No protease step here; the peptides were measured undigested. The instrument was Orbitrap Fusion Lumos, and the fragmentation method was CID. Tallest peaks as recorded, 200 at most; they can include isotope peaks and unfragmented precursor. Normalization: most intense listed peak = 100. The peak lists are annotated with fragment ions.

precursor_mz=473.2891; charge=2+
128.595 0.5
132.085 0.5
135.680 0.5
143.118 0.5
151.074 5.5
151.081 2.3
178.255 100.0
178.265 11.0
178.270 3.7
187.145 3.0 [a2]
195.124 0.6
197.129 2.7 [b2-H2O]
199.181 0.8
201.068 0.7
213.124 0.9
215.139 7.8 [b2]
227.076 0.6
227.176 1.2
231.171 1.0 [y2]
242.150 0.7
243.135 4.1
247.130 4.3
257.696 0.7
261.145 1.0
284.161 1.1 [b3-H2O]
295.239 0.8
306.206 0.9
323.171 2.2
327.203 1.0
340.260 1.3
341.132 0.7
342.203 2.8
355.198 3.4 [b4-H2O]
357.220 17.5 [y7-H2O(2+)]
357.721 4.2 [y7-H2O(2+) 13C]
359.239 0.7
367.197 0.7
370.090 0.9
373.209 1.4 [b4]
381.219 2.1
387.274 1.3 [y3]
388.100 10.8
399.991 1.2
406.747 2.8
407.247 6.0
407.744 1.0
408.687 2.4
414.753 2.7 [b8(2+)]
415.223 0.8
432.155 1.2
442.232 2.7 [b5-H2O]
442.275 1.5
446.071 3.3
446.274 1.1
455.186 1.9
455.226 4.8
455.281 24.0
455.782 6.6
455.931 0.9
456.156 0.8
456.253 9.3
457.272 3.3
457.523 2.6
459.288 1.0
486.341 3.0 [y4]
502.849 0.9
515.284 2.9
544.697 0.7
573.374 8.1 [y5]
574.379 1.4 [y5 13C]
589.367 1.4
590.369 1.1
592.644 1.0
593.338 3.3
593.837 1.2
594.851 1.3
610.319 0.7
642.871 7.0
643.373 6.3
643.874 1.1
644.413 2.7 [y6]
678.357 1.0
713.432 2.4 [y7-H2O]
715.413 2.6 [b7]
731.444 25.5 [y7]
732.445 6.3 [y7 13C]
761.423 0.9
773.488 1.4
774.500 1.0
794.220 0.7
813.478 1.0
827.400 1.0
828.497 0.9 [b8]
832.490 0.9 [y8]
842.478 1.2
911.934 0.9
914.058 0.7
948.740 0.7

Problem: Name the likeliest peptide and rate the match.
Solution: {"ITSASVRLV": "near certain"}